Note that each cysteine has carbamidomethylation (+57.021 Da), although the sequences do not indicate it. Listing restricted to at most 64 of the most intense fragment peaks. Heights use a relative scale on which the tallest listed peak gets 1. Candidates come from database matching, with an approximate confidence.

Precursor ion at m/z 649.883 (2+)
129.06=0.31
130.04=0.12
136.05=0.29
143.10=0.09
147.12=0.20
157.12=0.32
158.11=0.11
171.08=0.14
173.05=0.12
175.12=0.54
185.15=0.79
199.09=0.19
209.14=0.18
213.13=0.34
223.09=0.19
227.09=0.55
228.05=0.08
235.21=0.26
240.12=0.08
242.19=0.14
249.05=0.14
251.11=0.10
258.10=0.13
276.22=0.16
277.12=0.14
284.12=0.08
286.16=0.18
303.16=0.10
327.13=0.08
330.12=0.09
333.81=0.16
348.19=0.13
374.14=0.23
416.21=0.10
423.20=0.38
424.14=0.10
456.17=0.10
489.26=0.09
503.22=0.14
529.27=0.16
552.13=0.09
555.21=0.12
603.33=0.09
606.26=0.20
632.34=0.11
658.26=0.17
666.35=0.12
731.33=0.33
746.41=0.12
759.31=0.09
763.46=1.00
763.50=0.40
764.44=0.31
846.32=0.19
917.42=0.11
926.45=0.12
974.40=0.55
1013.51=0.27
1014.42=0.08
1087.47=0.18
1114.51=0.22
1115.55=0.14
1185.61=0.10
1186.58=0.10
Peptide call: IATSYPHLLKR (confident)
Modified residues: none
Elemental formula: C60H99N17O15
Share of listed intensity explained: 38%
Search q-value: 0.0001
Taxon: Escherichia coli
Observed mass: 1297.751 Da
Marked peaks: 136.05 is Imm-Y | 157.12 is a(2) | 175.12 is y(1) | 185.15 is b(2) | 258.10 is a(3) | 286.16 is b(3) | 303.16 is y(2) | 333.81 is y(5)^2+ | 416.21 is y(3) | 529.27 is y(4) | 666.35 is y(5) | 746.41 is y(6)-NH3 | 763.46 is y(6) | 926.45 is y(7) | 1013.51 is y(8) | 1014.42 is y(8) isotope | 1114.51 is y(9) | 1115.55 is y(9) isotope | 1185.61 is y(10)

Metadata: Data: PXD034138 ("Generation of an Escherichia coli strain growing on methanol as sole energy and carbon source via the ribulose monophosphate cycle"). The sample originates from Escherichia coli. Sample conditions: material: cells. Protease used: trypsin. MS used: Orbitrap Fusion Lumos. Fragment m/z values are accurate only to about 0.5.